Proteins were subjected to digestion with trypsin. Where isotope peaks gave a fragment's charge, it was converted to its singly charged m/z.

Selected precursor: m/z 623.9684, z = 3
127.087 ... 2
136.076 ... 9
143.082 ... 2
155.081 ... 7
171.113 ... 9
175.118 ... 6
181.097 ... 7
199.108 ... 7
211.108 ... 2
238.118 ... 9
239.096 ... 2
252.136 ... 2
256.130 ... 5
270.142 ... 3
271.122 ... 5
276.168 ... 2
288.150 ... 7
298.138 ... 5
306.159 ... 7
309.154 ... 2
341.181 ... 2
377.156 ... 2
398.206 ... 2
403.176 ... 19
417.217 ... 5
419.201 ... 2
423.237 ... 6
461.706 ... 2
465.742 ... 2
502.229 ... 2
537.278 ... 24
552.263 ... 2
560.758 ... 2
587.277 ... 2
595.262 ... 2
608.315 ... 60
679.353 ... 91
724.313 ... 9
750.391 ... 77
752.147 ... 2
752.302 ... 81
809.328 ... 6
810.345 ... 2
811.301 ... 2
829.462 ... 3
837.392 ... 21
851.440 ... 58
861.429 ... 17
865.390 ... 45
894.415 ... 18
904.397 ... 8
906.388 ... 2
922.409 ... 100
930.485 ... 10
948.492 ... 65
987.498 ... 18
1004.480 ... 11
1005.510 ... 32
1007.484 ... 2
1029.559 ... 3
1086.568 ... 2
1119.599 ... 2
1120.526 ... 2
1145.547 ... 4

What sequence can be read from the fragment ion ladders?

The neutral mass calculated from the precursor m/z 623.9684 and charge 3+ is 1868.883 Da.

y series (read from the C-terminus; start 19.018, water plus a proton):
y1 175.118: +156.100 = R
y2 276.168: +101.050 = T
y3 423.237: +147.069 = F
y4 537.278: +114.041 = N
y5 608.315: +71.037 = A
y6 679.353: +71.038 = A
y7 750.391: +71.038 = A
y8 851.440: +101.049 = T
y9 948.492: +97.052 = P
y10 1005.510: +57.018 = G
Mass difference, last y ion to MH+: 864.38 = an open gap

b series (read from the N-terminus; start 1.007, a proton):
b2 288.150: +287.143 = maybe M + R, or T + W; order not shown
b3 403.176: +115.026 = maybe D
b? 752.302: +349.126 = maybe W + Y; order not shown
b? 865.390: +113.088 = L/I
b? 922.409: +57.019 = G

Putting the steps together: [287.143 Da][115.026 Da][349.126 Da]LGPTAAANFTR. This is not a full sequence. Read L as L or I.

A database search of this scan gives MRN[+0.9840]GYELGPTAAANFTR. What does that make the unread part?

Gap 287.143 -> MR (287.142)
Gap 115.026 -> N[+0.9840] (115.027)
Gap 349.126 -> GYE (349.127)
Its calculated mass is 1868.884 Da, and the precursor gives 1868.883.

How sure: near certain
Annotated peaks:
- GP-CO internal, 127.09
- Y immonium, 136.08
- AA internal, 143.08
- GP internal, 155.08
- LG internal, 171.11
- y1, 175.12
- PT-H2O internal, 181.10
- PT internal, 199.11
- GPT-H2O internal, 238.12
- GPT internal, 256.13
- b2-H2O, 270.14
- b2-NH3, 271.12
- y2, 276.17
- b2, 288.15
- PTAA internal, 341.18
- b3, 403.18
- y8-H2O++, 417.22
- y3, 423.24
- b8++, 461.71
- y9-H2O++, 465.74
- y4, 537.28
- b10++, 560.76
- b11-H2O++, 587.28
- y5, 608.32
- y6, 679.35
- a6, 724.31
- y7, 750.39
- b6, 752.30
- a7, 837.39
- y8, 851.44
- b7, 865.39
- a8, 894.42
- b8-H2O, 904.40
- b8, 922.41
- y9-H2O, 930.49
- y9, 948.49
- y10-H2O, 987.50
- y10, 1005.51